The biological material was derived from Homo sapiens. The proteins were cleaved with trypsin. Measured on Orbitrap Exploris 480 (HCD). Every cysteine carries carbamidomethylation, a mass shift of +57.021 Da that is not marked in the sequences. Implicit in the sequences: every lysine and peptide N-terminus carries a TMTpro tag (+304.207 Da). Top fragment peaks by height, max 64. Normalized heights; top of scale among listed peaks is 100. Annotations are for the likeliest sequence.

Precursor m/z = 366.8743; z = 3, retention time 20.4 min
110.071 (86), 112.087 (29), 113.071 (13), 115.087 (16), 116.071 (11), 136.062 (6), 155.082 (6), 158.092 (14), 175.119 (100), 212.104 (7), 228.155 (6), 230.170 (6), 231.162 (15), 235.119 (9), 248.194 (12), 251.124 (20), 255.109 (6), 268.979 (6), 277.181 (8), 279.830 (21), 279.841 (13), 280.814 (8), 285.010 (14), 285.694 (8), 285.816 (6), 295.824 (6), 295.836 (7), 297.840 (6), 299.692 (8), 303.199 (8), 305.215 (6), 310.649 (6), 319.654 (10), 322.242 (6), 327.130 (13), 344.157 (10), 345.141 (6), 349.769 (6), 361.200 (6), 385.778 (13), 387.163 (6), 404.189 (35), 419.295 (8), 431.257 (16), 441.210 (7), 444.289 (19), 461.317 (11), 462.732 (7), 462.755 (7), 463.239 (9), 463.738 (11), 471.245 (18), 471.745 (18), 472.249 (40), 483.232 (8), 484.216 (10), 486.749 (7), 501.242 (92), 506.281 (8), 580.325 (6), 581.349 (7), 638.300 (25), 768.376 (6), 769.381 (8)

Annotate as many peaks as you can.
y1+ (175.119) | y4+ (404.189) | y5+ (501.242) | y5++ (251.124) | y6+ (638.300) | y6++ (319.654) | b1+ (461.317) | b1++ (231.162) | b2++ (299.692) | b6++ (462.755) | y1-NH3+ (158.092) | y4-NH3+ (387.163) | y5-H2O+ (483.232) | y5-NH3+ (484.216) | y6-H2O++ (310.649) | b2-NH3+ (581.349) | parent-NH3+++ (361.200) | int. PG (155.082) | int. PGG (212.104) | int. HP (235.119) | int. PGGD (327.130) | imm H (110.071) | imm R-NH3 (112.087) | intact tag (305.215)

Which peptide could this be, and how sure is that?
RHPGGDR [95%]